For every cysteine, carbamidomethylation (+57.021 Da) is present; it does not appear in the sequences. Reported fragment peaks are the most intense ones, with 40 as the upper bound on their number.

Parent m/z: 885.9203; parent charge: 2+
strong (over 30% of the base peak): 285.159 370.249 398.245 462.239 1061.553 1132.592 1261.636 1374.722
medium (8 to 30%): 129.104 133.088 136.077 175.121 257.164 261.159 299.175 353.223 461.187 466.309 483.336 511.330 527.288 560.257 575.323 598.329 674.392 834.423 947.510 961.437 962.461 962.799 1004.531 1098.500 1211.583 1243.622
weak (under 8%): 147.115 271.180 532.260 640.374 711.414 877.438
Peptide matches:
#1 [-17.0265]-QWYVLHTYSGYENK (very likely, 90%)
Modifications: cyclisation to pyroglutamate on the N-terminus
Chemical formula: C84H111N19O24
Error: +11.9 ppm
Intensity explained: 15%
Bond coverage: 6 of 13
Protein: Transcription termination/antitermination protein NusG (nusG, A0AAW9JSK5)
Location: 9-22
Observed mass: 1769.826 Da
Interpreted peaks:
  461.187 b3
  136.077 immonium Y
  1098.500 y9
  129.104 y1-H2O
  261.159 y2
  560.257 b4
  961.437 y8
  1211.583 y10
  147.115 y1
  532.260 a4
Probable co-eluting peptide: LGAGVIEAGGLCVIGTER [z=2] - y1 175.121, b4 299.175, b5 398.245, y4 462.239, b6 511.330, y5 575.323, b7 640.374, y6 674.392, b8 711.414, y7 834.423, y8 947.510, y9 1004.531, y10 1061.553, y11 1132.592, y12 1261.636, y13 1374.722

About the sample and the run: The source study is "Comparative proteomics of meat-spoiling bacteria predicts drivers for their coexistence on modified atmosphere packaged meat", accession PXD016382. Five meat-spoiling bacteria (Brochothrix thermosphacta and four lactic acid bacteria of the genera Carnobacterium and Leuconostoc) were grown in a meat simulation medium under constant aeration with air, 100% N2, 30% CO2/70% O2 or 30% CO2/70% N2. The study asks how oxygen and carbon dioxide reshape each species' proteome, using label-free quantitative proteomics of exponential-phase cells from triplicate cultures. Protein cleavage by trypsin. Measured on Q Exactive HF-X (HCD).